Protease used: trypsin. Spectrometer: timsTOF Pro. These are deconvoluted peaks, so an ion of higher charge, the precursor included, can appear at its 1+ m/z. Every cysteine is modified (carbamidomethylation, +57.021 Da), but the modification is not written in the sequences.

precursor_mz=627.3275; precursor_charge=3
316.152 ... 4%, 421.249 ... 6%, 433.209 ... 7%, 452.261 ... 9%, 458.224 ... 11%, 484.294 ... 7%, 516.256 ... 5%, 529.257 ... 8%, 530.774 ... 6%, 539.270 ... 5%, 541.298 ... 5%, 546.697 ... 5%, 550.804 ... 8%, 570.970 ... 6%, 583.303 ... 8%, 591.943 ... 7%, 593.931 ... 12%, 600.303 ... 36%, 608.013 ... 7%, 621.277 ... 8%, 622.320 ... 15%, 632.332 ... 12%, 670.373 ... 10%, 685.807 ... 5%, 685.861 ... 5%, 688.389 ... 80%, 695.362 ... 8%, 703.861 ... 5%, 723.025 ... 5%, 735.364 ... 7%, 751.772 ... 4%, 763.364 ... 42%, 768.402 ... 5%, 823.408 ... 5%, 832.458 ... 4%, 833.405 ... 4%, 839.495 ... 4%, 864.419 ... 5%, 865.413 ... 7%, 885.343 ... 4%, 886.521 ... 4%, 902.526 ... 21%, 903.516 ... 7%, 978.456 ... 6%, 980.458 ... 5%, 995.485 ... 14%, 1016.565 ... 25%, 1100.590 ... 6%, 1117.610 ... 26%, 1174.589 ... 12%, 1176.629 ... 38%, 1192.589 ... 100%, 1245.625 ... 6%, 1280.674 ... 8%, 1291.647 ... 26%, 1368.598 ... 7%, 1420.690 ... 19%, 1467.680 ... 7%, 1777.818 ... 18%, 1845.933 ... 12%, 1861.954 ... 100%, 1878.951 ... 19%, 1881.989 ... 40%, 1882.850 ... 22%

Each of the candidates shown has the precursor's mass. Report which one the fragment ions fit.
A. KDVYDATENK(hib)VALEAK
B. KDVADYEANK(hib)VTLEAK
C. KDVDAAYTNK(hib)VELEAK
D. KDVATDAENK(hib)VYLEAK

Candidate C. Matched b and y ions stand at 2 for A, 2 for B, 14 for C and 1 for D.

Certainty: high, 90%
Ion assignments: 688.389 y6; 902.526 y7; 1016.565 y8; 1117.610 y9; 1280.674 y10; 458.224 b4; 529.257 b5; 600.303 b6; 763.364 b7; 864.419 b8; 978.456 b9; 1192.589 b10; 1291.647 b11; 1420.690 b12; 670.373 y6-18; 1100.590 y9-17; 550.804 y9-17^2; 632.332 y10-17^2; 1174.589 b10-18; 823.408 b14-17^2; 735.364 a7